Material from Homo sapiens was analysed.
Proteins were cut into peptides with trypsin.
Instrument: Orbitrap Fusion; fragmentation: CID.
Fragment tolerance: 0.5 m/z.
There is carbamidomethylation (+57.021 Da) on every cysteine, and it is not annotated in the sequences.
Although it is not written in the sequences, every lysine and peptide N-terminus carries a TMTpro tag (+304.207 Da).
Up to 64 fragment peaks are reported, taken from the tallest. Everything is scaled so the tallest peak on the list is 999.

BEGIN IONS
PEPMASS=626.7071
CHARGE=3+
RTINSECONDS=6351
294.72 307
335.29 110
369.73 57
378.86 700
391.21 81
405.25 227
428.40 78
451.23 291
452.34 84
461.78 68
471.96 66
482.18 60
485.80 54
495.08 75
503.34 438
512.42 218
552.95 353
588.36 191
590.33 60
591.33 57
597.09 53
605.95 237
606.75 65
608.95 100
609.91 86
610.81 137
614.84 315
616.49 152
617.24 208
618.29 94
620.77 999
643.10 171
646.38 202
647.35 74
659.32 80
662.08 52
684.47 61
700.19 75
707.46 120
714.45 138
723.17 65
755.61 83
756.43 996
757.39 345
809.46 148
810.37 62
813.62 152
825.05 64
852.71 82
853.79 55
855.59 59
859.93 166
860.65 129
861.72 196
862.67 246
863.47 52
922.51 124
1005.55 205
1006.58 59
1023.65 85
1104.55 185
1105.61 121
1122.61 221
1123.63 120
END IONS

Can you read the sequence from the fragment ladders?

Neutral precursor mass: 1877.099 Da, from m/z 626.7071 at charge 3+.

y series, reading in from the C-terminus, initial value water plus a proton (19.018):
y1 451.23: +432.21 = K(+304.21)
y2 588.36: +137.13 = H
y3 659.32: +70.96 = A
y4 756.43: +97.11 = P
y5 855.59: +99.16 = V
End of the y ladder to MH+: 1022.52 = an unassigned stretch

The b ions, taken from the N-terminus, build up from a proton (1.007):
b ion 646.38: +645.37 = an unassigned stretch
b ion 809.46: +163.08 = Y
b ion 922.51: +113.05 = L/I
b ion 1023.65: +101.14 = T
b ion 1122.61: +98.96 = V

Putting the steps together: [645.37]YLTVPAHK. This is not a full sequence. Read L as L or I.

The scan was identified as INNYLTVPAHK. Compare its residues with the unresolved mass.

645.37: [TMTpro]-INN, 645.377 by calculation
The whole peptide comes to 1877.102 Da, against 1877.099 measured.

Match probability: 0.99
What each peak is: y1 at 451.23, y2 at 588.36, y2++ at 294.72, y3 at 659.32, y4 at 756.43, y4++ at 378.86, y5 at 855.59, y5++ at 428.40, y8++ at 617.24, b3 at 646.38, b4 at 809.46, b5 at 922.51, b5++ at 461.78, b6 at 1023.65, b6++ at 512.42, b7 at 1122.61, b8++ at 610.81, b10++ at 714.45, b6-H2O at 1005.55, b6-H2O++ at 503.34, b7-H2O++ at 552.95, precursor-H2O+++ at 620.77, y1 isotope at 452.34, b3 isotope at 647.35, y4 isotope at 757.39, b4 isotope at 810.37, b7 isotope at 1123.63